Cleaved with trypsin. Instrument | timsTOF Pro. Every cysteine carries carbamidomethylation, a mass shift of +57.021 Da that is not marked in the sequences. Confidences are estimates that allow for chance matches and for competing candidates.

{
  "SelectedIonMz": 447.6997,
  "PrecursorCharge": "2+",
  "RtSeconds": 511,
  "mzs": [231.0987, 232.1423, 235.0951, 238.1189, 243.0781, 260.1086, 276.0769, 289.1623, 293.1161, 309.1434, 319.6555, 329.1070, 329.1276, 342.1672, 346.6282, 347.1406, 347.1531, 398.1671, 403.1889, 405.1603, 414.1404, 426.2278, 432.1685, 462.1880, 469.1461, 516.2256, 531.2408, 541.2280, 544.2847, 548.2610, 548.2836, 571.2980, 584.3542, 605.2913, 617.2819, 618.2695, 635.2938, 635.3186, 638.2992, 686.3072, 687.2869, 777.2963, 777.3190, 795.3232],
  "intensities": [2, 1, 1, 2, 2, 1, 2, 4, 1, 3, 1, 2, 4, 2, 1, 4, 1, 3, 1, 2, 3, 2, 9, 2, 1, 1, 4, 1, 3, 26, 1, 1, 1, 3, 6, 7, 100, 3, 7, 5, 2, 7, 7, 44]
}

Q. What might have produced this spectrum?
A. VCSVCGGR
Assignment confidence: 99%

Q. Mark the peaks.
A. y6 635.2938; y7 795.3232; y5 548.2610; y4-NH3 432.1685; y7-H2O 777.3190; y6-NH3 618.2695; y6-H2O 617.2819; y3 289.1623; b3 347.1406; b3-H2O 329.1276; y5-NH3 531.2408; y6-H2O++ 309.1434; y7++ 398.1671; b2 260.1086; y2 232.1423

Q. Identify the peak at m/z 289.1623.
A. m/z 289.1623 corresponds to y3, i.e. the last 3 residues (GGR), charge 1+.

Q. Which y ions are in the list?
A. y2, y3, y5, y6 and y7.

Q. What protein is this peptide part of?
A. Transcriptional repressor NrdR (nrdR, Q57DY4), residues 30 to 37.

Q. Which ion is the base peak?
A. For m/z 635.2938, the assignment is y6: the last 6 residues (SVCGGR), charge 1+.